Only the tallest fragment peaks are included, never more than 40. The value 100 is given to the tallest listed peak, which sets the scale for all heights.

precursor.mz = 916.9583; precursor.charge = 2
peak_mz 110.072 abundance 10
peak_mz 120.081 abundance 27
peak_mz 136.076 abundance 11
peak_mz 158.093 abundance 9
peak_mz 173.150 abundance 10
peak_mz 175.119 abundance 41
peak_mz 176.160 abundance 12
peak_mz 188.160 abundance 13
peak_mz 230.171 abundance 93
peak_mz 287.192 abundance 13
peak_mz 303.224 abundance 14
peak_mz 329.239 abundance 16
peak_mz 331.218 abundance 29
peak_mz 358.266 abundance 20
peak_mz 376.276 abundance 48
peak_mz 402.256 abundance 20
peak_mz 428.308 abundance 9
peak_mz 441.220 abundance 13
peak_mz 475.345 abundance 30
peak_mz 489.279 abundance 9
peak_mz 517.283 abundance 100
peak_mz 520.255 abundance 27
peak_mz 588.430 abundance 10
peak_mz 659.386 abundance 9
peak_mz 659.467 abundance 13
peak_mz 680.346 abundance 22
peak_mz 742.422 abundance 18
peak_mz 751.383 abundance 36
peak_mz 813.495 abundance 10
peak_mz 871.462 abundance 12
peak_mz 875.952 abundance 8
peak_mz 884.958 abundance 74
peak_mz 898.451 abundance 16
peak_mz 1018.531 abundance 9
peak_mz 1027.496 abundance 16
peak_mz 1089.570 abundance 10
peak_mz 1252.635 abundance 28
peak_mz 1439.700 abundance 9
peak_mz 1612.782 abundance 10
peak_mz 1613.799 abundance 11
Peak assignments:
imm(F): 120.081
imm(Y): 136.076
y1-NH3: 158.093
y1: 175.119
cleaved tag: 230.171
a1: 303.224
b1: 331.218
b2: 402.256
y4: 489.279
b3: 517.283
y6: 659.386
b4: 680.346
y7-CH4SO: 742.422
b5: 751.383
y8-CH4SO: 871.462
p-CH4SO^2: 884.958
b6: 898.451
y9-CH4SO: 1018.531
b7: 1027.496
y10-CH4SO: 1089.570
y11-CH4SO: 1252.635
Interpretation: [+229.1629]-TADYAFEM[+15.9949]AVSNIR
Posterior probability: 99%
Modifications: a TMT 6/10/11-plex tag on the N-terminus and oxidation on M8; Molecular formula: C77[13C]4H126N19[15N]O26S; Mass error: +2.3 ppm; Matched intensity: 67%; Backbone bonds with an ion: 10 of 13; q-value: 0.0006; Order not fixed by the main ion series: A9-V10, S11-I13

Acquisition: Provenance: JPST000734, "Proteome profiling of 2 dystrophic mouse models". The sample under study is from Mus musculus. Sample details: strain: C57BL/6 background; material: tibialis anterior muscle; health: mixed: healthy and Duchenne muscular dystrophy models; multiplexed genotypes: wild type, mdx, mdx52 (3 mice each); fraction: IEF fraction 37. enzyme=trypsin. The mass spectrometer used was Q Exactive, with HCD as the fragmentation method.